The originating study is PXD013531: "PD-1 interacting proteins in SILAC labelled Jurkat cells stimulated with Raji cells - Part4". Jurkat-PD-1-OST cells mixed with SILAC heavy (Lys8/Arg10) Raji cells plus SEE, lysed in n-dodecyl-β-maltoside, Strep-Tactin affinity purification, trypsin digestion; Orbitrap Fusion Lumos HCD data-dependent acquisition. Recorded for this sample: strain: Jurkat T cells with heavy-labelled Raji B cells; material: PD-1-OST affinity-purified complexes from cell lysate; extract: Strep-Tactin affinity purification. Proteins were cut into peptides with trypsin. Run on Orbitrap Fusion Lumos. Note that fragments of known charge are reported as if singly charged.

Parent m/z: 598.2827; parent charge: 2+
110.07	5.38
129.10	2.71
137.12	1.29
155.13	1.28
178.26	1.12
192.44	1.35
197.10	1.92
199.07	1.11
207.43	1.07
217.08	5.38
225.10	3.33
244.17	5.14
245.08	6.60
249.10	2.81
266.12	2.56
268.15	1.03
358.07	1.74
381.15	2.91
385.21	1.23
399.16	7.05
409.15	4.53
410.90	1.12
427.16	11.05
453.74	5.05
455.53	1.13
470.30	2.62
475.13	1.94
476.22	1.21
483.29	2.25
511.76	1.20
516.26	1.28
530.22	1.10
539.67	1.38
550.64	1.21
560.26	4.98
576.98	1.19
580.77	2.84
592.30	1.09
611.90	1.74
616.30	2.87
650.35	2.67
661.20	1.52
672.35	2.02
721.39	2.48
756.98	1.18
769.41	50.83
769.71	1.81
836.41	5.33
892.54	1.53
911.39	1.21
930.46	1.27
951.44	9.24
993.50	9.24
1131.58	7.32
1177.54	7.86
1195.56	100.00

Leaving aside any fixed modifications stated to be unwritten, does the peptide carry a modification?
Yes, it bears a heavy SILAC label on R11.

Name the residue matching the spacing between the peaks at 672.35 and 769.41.
Observed 97.06, residue mass 97.05, matched to proline (P).

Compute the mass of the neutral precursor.
1194.551 Da, from (m/z − 1.00728) × 2.

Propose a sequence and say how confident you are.
SDSHPSDALTR[+10.0083] [very high, 99%]

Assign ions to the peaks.
ion	m/z
y(4)	470.30
y(6)	672.35
y(7)	769.41
y(7)^2+	385.21
y(8)^2+	453.74
y(9)	993.50
b(4)	427.16
b(8)^2+	399.16
b(4)-H2O	409.15
prec	1195.56
immonium H	110.07